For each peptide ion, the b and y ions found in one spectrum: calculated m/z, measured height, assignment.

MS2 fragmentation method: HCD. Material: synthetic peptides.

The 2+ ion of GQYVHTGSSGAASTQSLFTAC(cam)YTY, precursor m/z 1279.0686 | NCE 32
182.081	0.141 = y1
186.087	0.305 = b2
283.129	0.510 = y2
349.151	0.302 = b3
446.192	0.313 = y3
448.219	0.133 = b4
558.757	0.065 = b12 2+
585.278	0.563 = b5
606.223	0.401 = y4
677.260	0.085 = y5
686.326	0.631 = b6
716.826	0.091 = b15 2+
743.347	0.137 = b7
760.342	0.305 = b16 2+
778.308	0.122 = y6
816.884	0.093 = b17 2+
830.379	0.312 = b8
890.418	0.100 = b18 2+
917.411	0.242 = b9
925.376	0.125 = y7
940.942	0.106 = b19 2+
974.433	0.231 = b10
976.461	0.089 = b20 2+
1045.470	0.765 = b11
1116.507	1.000 = b12
1203.539	0.405 = b13
1304.587	0.260 = b14
1354.598	0.314 = y11
1432.645	0.501 = b15
1519.677	0.222 = b16
1632.761	0.480 = b17
1779.830	0.433 = b18
1880.877	0.097 = b19
1951.914	0.157 = b20

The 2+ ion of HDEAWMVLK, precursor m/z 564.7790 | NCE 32
147.113	0.768 = y1
253.093	0.528 = b2
260.197	0.722 = y2
320.130	0.067 = b5 2+
359.265	0.158 = y3
382.136	0.150 = b3
385.650	0.066 = b6 2+
453.173	0.237 = b4
490.306	0.118 = y4
639.252	0.577 = b5
676.385	0.065 = y5
747.422	0.058 = y6
770.293	1.000 = b6
869.361	0.535 = b7
876.465	0.148 = y7
982.445	0.087 = b8
991.492	0.393 = y8

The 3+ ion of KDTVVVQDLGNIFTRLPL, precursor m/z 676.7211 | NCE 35
132.102	0.023 = y1
229.155	0.579 = y2
244.129	0.105 = b2
300.197	0.019 = y5 2+
321.695	0.025 = b6 2+
342.239	0.030 = y3
345.177	0.030 = b3
373.732	0.017 = y6 2+
385.724	0.016 = b7 2+
443.237	0.026 = b8 2+
444.245	0.108 = b4
498.340	0.091 = y4
543.314	0.329 = b5
585.312	0.022 = b11 2+
599.388	0.373 = y5
641.854	0.032 = b12 2+
642.382	0.272 = b6
746.456	1.000 = y6
770.441	0.062 = b7
843.962	0.136 = b15 2+
859.540	0.151 = y7
885.468	0.339 = b8
900.504	0.057 = b16 2+
973.583	0.098 = y8
998.552	0.049 = b9
1030.604	0.254 = y9
1055.573	0.061 = b10
1143.688	0.031 = y10
1169.616	0.150 = b11
1258.715	0.021 = y11

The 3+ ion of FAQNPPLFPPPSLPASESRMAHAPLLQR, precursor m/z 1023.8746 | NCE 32
175.119	0.100 = y1
219.113	0.057 = b2
347.171	0.098 = b3
461.214	0.075 = b4
640.356	0.027 = y11 2+
768.404	0.045 = b7
832.438	0.068 = y15 2+
888.981	0.031 = y16 2+
915.472	0.086 = b8
981.023	0.066 = y18 2+
1029.549	0.175 = y19 2+
1078.076	1.000 = y20 2+
1151.610	0.139 = y21 2+
1256.678	0.165 = y23 2+
1305.205	0.149 = y24 2+
1663.870	0.030 = y15

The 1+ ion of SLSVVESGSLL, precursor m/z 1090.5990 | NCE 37
201.123	1.000 = b2
245.186	0.131 = y2
288.155	0.876 = b3
387.224	0.377 = b4
486.292	0.158 = b5

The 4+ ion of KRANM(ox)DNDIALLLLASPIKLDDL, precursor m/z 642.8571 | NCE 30
132.102	0.106 = y1
247.129	0.057 = y2
366.677	0.012 = b6 2+
407.239	0.204 = y7 2+
420.212	0.024 = b11 3+
423.698	0.007 = b7 2+
450.755	0.080 = y8 2+
457.906	0.046 = b12 3+
481.211	0.035 = b8 2+
495.601	0.049 = b13 3+
533.296	0.022 = b14 3+
537.753	0.052 = b9 2+
573.272	0.166 = b10 2+
585.986	0.024 = b16 3+
603.335	0.099 = y5
629.814	0.561 = b11 2+
686.356	1.000 = b12 2+
716.419	0.046 = y6
736.424	0.010 = b20 3+
742.898	0.799 = b13 2+
799.440	0.172 = b14 2+
813.472	0.320 = y7
834.959	0.053 = b15 2+
878.475	0.021 = b16 2+
900.504	0.184 = y8
961.416	0.013 = b8
971.541	0.131 = y9
1074.500	0.011 = b9
1084.625	0.040 = y10

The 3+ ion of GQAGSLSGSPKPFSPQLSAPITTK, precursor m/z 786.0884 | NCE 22
147.113	0.025 = y1
186.087	0.446 = b2
248.160	0.028 = y2
257.124	0.266 = b3
314.146	0.091 = b4
349.208	0.048 = y3
401.178	0.138 = b5
514.262	0.223 = b6
528.308	0.958 = y10 2+
559.345	0.146 = y5
571.824	0.132 = y11 2+
601.294	0.140 = b7
607.812	0.012 = b13 2+
630.382	0.091 = y6
651.328	0.057 = b14 2+
658.315	0.034 = b8
693.885	0.138 = y13 2+
699.854	0.026 = b15 2+
717.414	0.329 = y7
745.348	0.083 = b9
763.884	0.102 = b16 2+
806.459	0.413 = y15 2+
820.426	0.138 = b17 2+
830.498	0.210 = y8
849.975	0.171 = y16 2+
863.942	0.026 = b18 2+
878.486	0.627 = y17 2+
922.002	1.000 = y18 2+
958.557	0.052 = y9
970.495	0.037 = b11
978.544	0.373 = y19 2+
1022.060	0.183 = y20 2+
1050.570	0.481 = y21 2+
1055.609	0.175 = y10
1086.089	0.524 = y22 2+
1142.642	0.020 = y11
1214.616	0.040 = b13
1301.648	0.197 = b14
1386.763	0.052 = y13

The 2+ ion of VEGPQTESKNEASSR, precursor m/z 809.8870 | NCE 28
175.119	0.014 = y1
229.118	0.027 = b2
262.151	0.012 = y2
286.140	0.015 = b3
349.183	0.031 = y3
420.220	0.053 = y4
511.251	0.008 = b5
549.263	0.021 = y5
612.299	0.013 = b6
663.306	0.074 = y6
667.321	0.215 = y12 2+
695.831	1.000 = y13 2+
741.341	0.021 = b7
760.353	0.171 = y14 2+
791.401	0.039 = y7
878.433	0.124 = y8
956.468	0.010 = b9
1007.475	0.093 = y9
1108.523	0.100 = y10
1199.554	0.027 = b11
1236.582	0.011 = y11
1333.634	0.010 = y12
1390.656	0.030 = y13
1444.655	0.011 = b14